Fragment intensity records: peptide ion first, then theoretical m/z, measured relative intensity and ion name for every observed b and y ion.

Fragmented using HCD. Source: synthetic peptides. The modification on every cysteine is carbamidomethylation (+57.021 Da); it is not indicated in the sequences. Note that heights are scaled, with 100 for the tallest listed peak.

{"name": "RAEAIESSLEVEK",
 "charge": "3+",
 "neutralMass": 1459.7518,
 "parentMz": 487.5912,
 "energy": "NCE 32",
 "mz": [147.113,276.155,335.680,357.188,375.224,396.211,428.225,504.266,541.309,617.350,670.352,704.383,757.384,791.415,844.416,920.457],
 "i": [13,10,2,19,16,2,100,19,61,16,23,18,3,44,4,12],
 "ion": ["y1","y2","b6(2+)","b3","y3","y7(2+)","b4","y4","b5","y5","b6","y6","b7","y7","b8","y8"]}

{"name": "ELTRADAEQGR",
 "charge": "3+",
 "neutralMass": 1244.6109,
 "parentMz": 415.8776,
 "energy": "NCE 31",
 "mz": [175.119,180.603,232.140,243.134,360.199,443.717,451.726,489.242,502.249,558.791,560.279,675.306,686.347,746.343,757.384],
 "i": [27,1,35,2,88,2,15,39,100,18,29,8,3,6,2],
 "ion": ["y1","y3(2+)","y2","b2","y3","b8(2+)","y8(2+)","y4","y9(2+)","y10(2+)","y5","y6","b6","y7","b7"]}

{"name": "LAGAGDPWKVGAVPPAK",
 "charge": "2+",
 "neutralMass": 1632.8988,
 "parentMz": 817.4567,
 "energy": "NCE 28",
 "mz": [147.113,185.128,218.150,242.150,313.187,315.203,412.255,485.235,511.324,575.343,582.288,639.382,661.367,696.885,725.396,760.915,768.367,866.546,896.462,995.531,1123.589,1149.678,1222.658,1264.705,1319.711,1321.726,1392.763,1449.785,1487.801],
 "i": [6,3,1,6,3,13,100,12,2,11,2,9,2,2,9,6,6,4,3,5,6,18,32,1,2,2,1,2,1],
 "ion": ["y1","b2","y2","b3","b4","y3","y4","b6","y5","y11(2+)","b7","y7","y13(2+)","y14(2+)","y15(2+)","y16(2+)","b8","y9","b9","b10","b12","y11","b13","y12","b14","y13","y14","y15","b16"]}

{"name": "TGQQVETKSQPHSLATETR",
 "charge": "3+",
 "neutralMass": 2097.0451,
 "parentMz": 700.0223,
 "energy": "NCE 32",
 "mz": [159.076,276.167,287.135,415.194,506.257,514.262,570.294,577.294,613.810,677.857,690.378,728.381,777.410,792.902,842.437,906.466,914.469,1011.522,1087.538,1139.580,1226.612],
 "i": [8,48,33,32,58,21,5,26,8,21,34,51,62,100,86,57,20,82,14,12,27],
 "ion": ["b2","y2","b3","b4","y4","b5","y10(2+)","y5","y11(2+)","y12(2+)","y6","y13(2+)","y7","y14(2+)","y15(2+)","y16(2+)","y8","y9","b10","y10","y11"]}

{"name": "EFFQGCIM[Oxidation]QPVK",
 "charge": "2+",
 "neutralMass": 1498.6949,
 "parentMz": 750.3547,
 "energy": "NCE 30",
 "mz": [147.113,246.181,277.118,343.234,424.187,471.293,538.765,612.299,618.328,731.412,891.443,948.464,1076.523,1223.591],
 "i": [14,4,39,41,6,6,4,6,27,18,17,100,23,10],
 "ion": ["y1","y2","b2","y3","b3","y4","y9(2+)","y10(2+)","y5","y6","y7","y8","y9","y10"]}

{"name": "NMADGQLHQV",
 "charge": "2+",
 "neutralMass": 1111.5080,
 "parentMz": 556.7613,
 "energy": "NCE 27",
 "mz": [246.091,246.145,317.128,383.204,432.155,434.220,496.288,498.222,499.740,617.235,624.346,681.368,796.395,867.432,998.472],
 "i": [42,3,18,14,3,1,7,1,5,1,2,19,46,100,1],
 "ion": ["b2","y2","b3","y3","b4","y8(2+)","y4","b9(2+)","y9(2+)","b6","y5","y6","y7","y8","y9"]}

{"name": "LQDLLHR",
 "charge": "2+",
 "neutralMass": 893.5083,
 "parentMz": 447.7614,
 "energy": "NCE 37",
 "mz": [175.119,242.150,269.677,312.178,357.177,391.219,425.262,470.261,538.346,653.373,781.432],
 "i": [79,16,3,44,20,2,37,2,70,100,29],
 "ion": ["y1","b2","y4(2+)","y2","b3","y6(2+)","y3","b4","y4","y5","y6"]}